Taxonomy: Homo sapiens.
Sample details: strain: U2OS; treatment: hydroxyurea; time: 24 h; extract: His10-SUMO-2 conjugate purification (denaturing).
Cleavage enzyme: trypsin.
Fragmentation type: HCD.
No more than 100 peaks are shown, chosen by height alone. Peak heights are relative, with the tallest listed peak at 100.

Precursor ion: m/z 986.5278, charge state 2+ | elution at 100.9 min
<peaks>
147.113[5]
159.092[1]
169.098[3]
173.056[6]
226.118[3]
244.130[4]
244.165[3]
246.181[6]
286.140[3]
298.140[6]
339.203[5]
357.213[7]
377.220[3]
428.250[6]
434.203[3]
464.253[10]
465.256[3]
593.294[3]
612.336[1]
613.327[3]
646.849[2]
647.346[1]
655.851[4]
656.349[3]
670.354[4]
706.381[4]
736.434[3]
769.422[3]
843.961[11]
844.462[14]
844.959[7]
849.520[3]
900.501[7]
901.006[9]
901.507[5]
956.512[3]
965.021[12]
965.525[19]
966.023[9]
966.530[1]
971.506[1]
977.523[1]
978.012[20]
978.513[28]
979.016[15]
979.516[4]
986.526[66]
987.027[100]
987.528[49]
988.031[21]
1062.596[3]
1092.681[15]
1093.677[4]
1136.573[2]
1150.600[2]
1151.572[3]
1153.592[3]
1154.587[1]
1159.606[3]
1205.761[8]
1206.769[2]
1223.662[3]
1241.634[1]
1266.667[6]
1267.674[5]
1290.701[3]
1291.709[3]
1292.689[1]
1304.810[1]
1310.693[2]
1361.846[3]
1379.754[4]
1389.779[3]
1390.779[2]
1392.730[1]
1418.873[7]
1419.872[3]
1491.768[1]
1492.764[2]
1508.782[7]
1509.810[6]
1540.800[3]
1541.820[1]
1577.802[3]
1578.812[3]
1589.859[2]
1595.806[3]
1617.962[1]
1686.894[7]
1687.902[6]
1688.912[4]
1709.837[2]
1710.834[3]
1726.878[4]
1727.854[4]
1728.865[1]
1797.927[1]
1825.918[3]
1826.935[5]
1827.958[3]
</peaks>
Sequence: [Carbamyl]-ELPAEVVERSILESMVK, 99%
Elemental formula: C85H146N22O29S | Monoisotopic mass: 1971.0347 Da | Backbone bonds with an ion: 13 of 16 | Source protein: Zinc finger protein 462 (ZNF462, Q96JM2) | Residues: 218-234 | Species: Homo sapiens | Residues whose order the peaks leave open: A4-E5, V7-E8, R9-S10
Explained peaks: 987.027 is p^2 M+1 | 986.526 is p^2 | 987.528 is p^2 M+2 | 978.513 is p-NH3^2 M+1 | 988.031 is p^2 M+3 | 978.012 is p-NH3^2 | 979.016 is p-NH3^2 M+2 | 844.462 is y15^2 M+1 | 843.961 is y15^2 | 464.253 is y4 | 901.006 is y16^2 M+1 | 844.959 is y15^2 M+2 | 900.501 is y16^2 | 1508.782 is b13 | 1686.894 is y15 | 246.181 is y2 | 1266.667 is b11 | 1687.902 is y15 M+1 | 173.056 is b1 | 298.140 is internal PAE | 147.113 is y1 | 901.507 is y16^2 M+2 | 1826.935 is b16 M+1 | 1267.674 is b11 M+1 | 1379.754 is b12 | 1726.878 is b15 | 706.381 is y6 | 979.516 is p-NH3^2 M+3 | 1688.912 is y15 M+2 | 286.140 is b2 | 1825.918 is b16 | 1290.701 is y11 | 1291.709 is y11 M+1 | 377.220 is y3 | 1595.806 is b14 | 1578.812 is b14-NH3 | 1153.592 is b10 | 1389.779 is y12 | 593.294 is y5 | 1062.596 is y9 | 465.256 is y4 M+1 | 1577.802 is b14-H2O | 1710.834 is b15-NH3 M+1 | 1136.573 is b10-NH3 | 1589.859 is y14 | 1390.779 is y12 M+1 | 1709.837 is b15-NH3 | 1154.587 is b10 M+1 | 977.523 is p-H2O^2 | 1491.768 is b13-NH3